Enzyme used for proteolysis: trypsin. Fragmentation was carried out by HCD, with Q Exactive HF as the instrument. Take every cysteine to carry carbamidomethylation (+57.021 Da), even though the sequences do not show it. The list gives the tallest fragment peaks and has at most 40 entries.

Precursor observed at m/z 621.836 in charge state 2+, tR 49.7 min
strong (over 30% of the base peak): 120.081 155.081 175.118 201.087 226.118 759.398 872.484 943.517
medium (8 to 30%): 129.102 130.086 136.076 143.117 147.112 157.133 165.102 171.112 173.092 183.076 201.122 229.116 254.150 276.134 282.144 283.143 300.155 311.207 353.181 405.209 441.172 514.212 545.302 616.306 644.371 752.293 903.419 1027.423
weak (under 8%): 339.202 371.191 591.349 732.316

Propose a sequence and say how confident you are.
EAVAIDVAVAER 99%

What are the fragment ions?
175.12 → y1
545.30 → y5
644.37 → y6
759.40 → y7
872.48 → y8
943.52 → y9
201.09 → b2
300.16 → b3
371.19 → b4
183.08 → b2-18
282.14 → b3-18
353.18 → b4-18
173.09 → a2

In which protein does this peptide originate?
Hydroxyacylglutathione hydrolase-like protein (Haghl, Q9DB32), residues 24 to 35.

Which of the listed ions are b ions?
b2, b3 and b4.